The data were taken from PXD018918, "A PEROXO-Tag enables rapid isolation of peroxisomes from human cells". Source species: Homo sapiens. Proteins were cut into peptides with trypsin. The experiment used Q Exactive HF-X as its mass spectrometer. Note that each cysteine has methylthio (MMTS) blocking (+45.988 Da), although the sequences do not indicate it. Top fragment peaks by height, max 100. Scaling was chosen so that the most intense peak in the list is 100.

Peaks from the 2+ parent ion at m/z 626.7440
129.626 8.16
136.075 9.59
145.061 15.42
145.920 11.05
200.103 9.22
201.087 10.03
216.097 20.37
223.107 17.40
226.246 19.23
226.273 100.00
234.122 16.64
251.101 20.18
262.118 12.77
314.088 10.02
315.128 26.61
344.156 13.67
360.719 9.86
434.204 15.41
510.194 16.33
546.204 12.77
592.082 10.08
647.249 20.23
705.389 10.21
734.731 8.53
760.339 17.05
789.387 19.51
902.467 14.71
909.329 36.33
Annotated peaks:
546.20  y4+
647.25  y5+ +T
760.34  y6+ +I
909.33  y7+ +C
145.06  b2+ +SG
216.10  b3+ +A
344.16  b4+ +Q
315.13  y5-H2O++
510.19  y8-H2O++
136.08  imm. Y
Leading candidate: SGAQCITCSYK
Confidence: almost certain
Formula: C49H81N13O17S4 | Theoretical neutral mass: 1251.4756 Da | Precursor mass error: -1.7 ppm | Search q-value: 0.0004 | Organism: Homo sapiens | Peptide ends: one end was not made by the enzyme | Order not shown by the fragments: S1-G2, C8-K11